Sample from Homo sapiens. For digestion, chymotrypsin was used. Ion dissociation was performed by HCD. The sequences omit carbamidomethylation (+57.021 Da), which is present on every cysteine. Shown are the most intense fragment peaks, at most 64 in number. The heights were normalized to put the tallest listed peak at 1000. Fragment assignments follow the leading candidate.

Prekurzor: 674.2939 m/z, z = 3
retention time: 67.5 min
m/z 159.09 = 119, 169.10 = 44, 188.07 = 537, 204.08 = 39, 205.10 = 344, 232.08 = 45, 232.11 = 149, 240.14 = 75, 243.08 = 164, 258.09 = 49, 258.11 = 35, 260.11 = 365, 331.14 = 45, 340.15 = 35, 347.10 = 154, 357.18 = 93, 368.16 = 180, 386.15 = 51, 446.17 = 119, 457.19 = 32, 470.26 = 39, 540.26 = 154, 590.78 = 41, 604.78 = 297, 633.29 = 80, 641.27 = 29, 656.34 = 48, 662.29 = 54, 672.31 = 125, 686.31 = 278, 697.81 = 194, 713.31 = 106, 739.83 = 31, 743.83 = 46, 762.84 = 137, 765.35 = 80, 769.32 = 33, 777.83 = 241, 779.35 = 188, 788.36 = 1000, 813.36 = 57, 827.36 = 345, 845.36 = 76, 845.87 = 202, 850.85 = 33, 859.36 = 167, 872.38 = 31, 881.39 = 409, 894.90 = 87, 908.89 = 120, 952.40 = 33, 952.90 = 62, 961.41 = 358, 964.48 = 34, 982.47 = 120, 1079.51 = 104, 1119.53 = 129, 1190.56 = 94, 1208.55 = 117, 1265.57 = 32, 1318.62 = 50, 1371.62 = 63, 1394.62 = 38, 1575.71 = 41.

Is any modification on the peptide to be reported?
No.

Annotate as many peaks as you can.
205.10 y1
368.16 y2
982.47 y7
1119.53 y8
1190.56 y9
1318.62 y10
739.83 y11++
1575.71 y12
788.36 y12++
845.87 y13++
881.39 y14++
961.41 y15++
641.27 y15+++
260.11 b2
331.14 b3
446.17 b4
762.84 b13++
827.36 b14++
908.89 b15++
779.35 y12-H2O++
872.38 y14-H2O++
952.40 y15-H2O++
952.90 y15-NH3++
232.11 a2
204.08 CA-CO internal
232.08 CA internal
258.09 PC internal
347.10 CAD internal
386.15 PCQ internal
457.19 PCQA internal
159.09 imm W

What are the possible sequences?
VCADPCQAHRTLDEYW - near certain, 99%